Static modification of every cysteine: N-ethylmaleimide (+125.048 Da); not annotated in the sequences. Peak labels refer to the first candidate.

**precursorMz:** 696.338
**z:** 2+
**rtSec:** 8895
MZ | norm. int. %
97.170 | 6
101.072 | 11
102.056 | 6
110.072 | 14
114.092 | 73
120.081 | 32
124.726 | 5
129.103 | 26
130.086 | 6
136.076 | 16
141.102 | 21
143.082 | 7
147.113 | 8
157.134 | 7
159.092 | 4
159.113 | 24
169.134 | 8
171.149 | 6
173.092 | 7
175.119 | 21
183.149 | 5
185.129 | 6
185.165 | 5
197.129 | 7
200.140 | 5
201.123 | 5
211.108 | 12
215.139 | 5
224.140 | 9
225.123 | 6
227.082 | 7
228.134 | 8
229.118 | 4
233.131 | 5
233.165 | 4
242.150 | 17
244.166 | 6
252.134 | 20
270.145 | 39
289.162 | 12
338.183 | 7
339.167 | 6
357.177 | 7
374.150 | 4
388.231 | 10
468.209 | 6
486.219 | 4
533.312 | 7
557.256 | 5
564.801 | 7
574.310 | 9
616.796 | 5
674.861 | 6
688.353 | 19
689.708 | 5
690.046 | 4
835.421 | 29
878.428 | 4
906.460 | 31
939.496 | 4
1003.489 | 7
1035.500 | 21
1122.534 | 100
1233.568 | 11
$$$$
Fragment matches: 175.119 is y1 +R, 289.162 is y2 +N, 388.231 is y3 +V, 574.310 is y4 +W, 688.353 is y5 +N, 835.421 is y6 +F, 906.460 is y7 +A, 1035.500 is y8 +E, 1122.534 is y9 +S, 270.145 is b2 +(+42.01)-VQ, 357.177 is b3 +S, 486.219 is b4 +E, 557.256 is b5 +A, 1233.568 is y10-NH3, 616.796 is y10-H2O++, 252.134 is b2-H2O, 339.167 is b3-H2O, 468.209 is b4-H2O, 114.092 is a1, 242.150 is a2, 101.072 is immonium Q, 102.056 is immonium E, 120.081 is immonium F, 159.092 is immonium W
Hits: {"(+42.01)-VQSEAFNWVNR": "probable"}
Modified residues: acetylation on the N-terminus | Calculated monoisotopic mass: 1390.6630 Da | Backbone bonds with an ion: 9 of 10

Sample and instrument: This sample is of Drosophila melanogaster origin. The sample: strain: S2R+; material: cells; genotype: control knockdown (lacZ dsRNA). Enzyme: trypsin. Acquired on Q Exactive Plus with HCD.